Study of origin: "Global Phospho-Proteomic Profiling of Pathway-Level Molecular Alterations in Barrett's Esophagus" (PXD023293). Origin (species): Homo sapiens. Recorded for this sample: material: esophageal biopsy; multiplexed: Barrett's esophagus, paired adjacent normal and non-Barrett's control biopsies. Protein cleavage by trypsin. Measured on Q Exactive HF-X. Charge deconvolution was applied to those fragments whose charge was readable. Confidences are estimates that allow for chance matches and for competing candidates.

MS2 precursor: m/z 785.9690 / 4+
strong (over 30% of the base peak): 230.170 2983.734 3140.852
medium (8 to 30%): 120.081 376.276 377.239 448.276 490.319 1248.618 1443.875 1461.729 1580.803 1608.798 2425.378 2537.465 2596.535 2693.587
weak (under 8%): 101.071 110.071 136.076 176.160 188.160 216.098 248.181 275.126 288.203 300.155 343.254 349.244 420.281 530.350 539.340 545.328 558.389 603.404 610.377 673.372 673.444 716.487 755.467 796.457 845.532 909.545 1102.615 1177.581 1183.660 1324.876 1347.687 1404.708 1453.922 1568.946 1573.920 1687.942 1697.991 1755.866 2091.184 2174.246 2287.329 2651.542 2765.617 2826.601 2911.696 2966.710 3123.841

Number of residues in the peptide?
Residues: 21.

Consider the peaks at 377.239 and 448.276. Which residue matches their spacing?
Observed difference: 71.037. Matching residue: alanine (A). Residue mass: 71.037.

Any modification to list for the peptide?
Yes, it is modified: a TMT 6/10/11-plex tag on the N-terminus, a TMT 6/10/11-plex tag on K8 and a TMT 6/10/11-plex tag on K21.

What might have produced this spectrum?
[TMT6plex]-FAPPLVIK[TMT6plex]EDELRESIEIINK[TMT6plex] (firm, 99%)

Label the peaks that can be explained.
120.081	Imm-F
230.170	cleaved tag
349.244	a1
376.276	y1
377.239	b1
420.281	a2
448.276	b2
490.319	y2
545.328	b3
603.404	y3
716.487	y4
755.467	b5
845.532	y5
1324.876	b8
1443.875	y10
1453.922	b9
1568.946	b10
1687.942	y12
1697.991	b11
2174.246	y14
2287.329	y15
2425.378	b17
2596.535	y18
2651.542	b19
2693.587	y19
3140.852	prec

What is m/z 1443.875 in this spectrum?
Peak at m/z 1443.875, assigned y10: the last 10 residues (LRESIEIINK), charge 1+.

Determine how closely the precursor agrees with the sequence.
Since the calculated m/z is 785.9689, the error works out to +0.1 ppm.